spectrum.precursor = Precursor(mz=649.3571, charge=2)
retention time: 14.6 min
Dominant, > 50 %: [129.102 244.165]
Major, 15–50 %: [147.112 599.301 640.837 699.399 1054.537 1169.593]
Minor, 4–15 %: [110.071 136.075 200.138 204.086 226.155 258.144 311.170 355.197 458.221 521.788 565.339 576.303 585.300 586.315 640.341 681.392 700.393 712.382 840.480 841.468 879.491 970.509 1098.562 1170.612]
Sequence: KAEEKLPEEPK
Posterior probability: 90%
Modifications: none; Mass error: +5.5 ppm; Source protein: Uncharacterized protein (A0A7M7IMA8); Location: 67-77; Precursor neutral mass: 1296.700 Da; Stretches of unproven order: P7-E9
Peak labels:
| m/z | ion |
|---|---|
| 244.165 | y2 |
| 129.102 | y1-H2O |
| 599.301 | y5 |
| 1054.537 | b9 |
| 1169.593 | y10 |
| 699.399 | b6 |
| 147.112 | y1 |
| 640.837 | precursor-NH3^2 |
| 1098.562 | y9 |
| 712.382 | y6 |
| 585.300 | y10^2 |
| 640.341 | precursor-H2O^2 |
| 681.392 | b6-H2O |
| 840.480 | y7 |
| 355.197 | y3-H2O |
| 458.221 | b4 |
| 226.155 | y2-H2O |
| 200.138 | b2 |
| 258.144 | internal EK |
| 586.315 | b5 |
| 576.303 | b10^2 |
| 311.170 | b3-H2O |

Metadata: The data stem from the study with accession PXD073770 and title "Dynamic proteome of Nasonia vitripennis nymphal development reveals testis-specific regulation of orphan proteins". The sample was taken from Nasonia vitripennis. The enzyme used for digestion was trypsin. For these measurements the instrument was Q Exactive HF.